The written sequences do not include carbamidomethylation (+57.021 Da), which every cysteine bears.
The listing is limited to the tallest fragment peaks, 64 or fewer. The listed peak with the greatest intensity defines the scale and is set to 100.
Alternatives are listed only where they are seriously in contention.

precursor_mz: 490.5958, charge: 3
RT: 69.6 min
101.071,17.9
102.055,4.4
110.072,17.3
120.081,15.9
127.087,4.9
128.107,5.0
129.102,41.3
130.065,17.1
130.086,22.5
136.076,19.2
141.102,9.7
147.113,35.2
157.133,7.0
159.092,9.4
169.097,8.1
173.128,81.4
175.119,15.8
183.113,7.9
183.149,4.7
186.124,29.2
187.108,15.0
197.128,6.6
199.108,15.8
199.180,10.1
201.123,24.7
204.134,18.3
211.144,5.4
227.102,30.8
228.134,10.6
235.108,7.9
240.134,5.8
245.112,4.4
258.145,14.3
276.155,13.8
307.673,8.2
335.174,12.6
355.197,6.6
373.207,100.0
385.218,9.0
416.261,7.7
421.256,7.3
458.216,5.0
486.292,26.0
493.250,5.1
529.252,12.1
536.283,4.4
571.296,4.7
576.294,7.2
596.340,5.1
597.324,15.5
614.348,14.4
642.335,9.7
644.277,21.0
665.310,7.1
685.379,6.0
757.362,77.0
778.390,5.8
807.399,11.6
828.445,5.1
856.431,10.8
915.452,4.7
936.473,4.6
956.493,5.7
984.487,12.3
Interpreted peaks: 101.071 [immonium Q], 102.055 [immonium E], 129.102 [y1-H2O], 130.086 [y1-NH3], 147.113 [y1], 159.092 [immonium W], 183.149 [int(LP-CO)], 187.108 [y3++], 199.108 [int(PE-CO)], 201.123 [a2], 211.144 [int(LP)], 227.102 [int(PE)], 228.134 [int(VQ)], 258.145 [y2-H2O], 276.155 [y2], 355.197 [y3-H2O], 373.207 [y3], 385.218 [b3], 458.216 [int(DRW)], 486.292 [y4], 529.252 [int(DRWA)], 571.296 [b4], 596.340 [y5-H2O], 597.324 [y5-NH3], 614.348 [y5], 642.335 [b5], 757.362 [b6], 828.445 [y7], 856.431 [b7], 956.493 [a8], 984.487 [b8]
Possible peptides:
* LDRWADVQLPEK | 0.99
Mods: none
Theoretical neutral mass: 1468.7674 Da
Intensity explained: 59%
Cleavages seen: 9 of 11
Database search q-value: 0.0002
Protein match: Putative helicase MOV-10 (Mov10, P23249)
Location: 79-90
Organism: Mus musculus
Order not fixed by the main ion series: L1-R3

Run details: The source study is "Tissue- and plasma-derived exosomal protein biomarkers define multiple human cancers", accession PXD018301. The study's record names Homo sapiens and Mus musculus. Sample conditions: strain: Pan02 (pancreatic cancer cell line); material: exosomes from cell culture supernatant; extract: sequential ultracentrifugation, tryptic digest. The protease used was trypsin. Fragmentation method: HCD.